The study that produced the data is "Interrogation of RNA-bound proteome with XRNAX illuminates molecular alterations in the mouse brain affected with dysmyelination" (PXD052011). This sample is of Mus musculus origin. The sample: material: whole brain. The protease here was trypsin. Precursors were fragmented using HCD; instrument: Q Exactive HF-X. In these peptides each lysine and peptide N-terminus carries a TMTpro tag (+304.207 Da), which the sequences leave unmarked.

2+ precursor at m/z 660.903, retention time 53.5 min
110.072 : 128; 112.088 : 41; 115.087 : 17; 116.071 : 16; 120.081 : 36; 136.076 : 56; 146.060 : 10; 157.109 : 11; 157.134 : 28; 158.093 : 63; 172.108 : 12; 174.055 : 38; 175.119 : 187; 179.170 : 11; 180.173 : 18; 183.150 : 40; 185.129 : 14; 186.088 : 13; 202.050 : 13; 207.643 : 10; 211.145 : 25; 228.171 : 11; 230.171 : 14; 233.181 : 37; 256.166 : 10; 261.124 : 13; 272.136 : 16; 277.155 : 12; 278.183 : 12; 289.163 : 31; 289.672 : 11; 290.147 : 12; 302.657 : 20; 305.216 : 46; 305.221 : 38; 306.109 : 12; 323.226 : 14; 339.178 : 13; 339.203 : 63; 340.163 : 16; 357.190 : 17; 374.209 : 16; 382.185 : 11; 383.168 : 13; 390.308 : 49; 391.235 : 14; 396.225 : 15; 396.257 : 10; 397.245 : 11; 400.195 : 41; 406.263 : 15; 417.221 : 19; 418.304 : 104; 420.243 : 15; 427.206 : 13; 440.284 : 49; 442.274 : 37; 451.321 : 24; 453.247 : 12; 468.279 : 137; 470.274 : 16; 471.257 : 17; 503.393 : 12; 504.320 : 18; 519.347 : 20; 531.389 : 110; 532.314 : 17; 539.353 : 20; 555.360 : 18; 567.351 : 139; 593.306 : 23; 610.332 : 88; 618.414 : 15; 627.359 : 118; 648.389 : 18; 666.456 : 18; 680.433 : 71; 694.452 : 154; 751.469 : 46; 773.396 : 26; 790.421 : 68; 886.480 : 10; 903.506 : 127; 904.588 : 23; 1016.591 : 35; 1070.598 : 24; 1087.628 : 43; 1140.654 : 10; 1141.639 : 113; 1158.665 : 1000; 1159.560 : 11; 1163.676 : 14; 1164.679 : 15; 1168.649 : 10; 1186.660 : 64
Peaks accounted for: 175.119 (y1 +R) | 289.163 (y3 +GG) | 417.221 (y4 +Q) | 627.359 (y6 +PI) | 790.421 (y7 +Y) | 903.506 (y8 +L) | 418.304 (b1 +I) | 531.389 (b2 +L) | 694.452 (b3 +Y) | 904.588 (b5 +PI) | 157.109 (y1-H2O) | 158.093 (y1-NH3) | 272.136 (y3-NH3) | 400.195 (y4-NH3) | 610.332 (y6-NH3) | 773.396 (y7-NH3) | 886.480 (y8-NH3) | 390.308 (a1) | 503.393 (a2) | 666.456 (a3) | 339.203 (PIQ internal) | 374.209 (LYP internal) | 396.225 (PIQG internal) | 453.247 (PIQGG internal) | 112.088 (imm(R-NH3)) | 136.076 (imm(Y)) | 305.216 (whole tag)
Hits: {"ILYPIQGGR": "confident"}
Modified residues: only the fixed ones; Monoisotopic mass: 1319.7886 Da; Matched intensity: 35%; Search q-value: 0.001; Protein: Macrosialin (Cd68, P31996); Residues: 150-158; Taxon: Mus musculus; Measured neutral mass: 1319.791 Da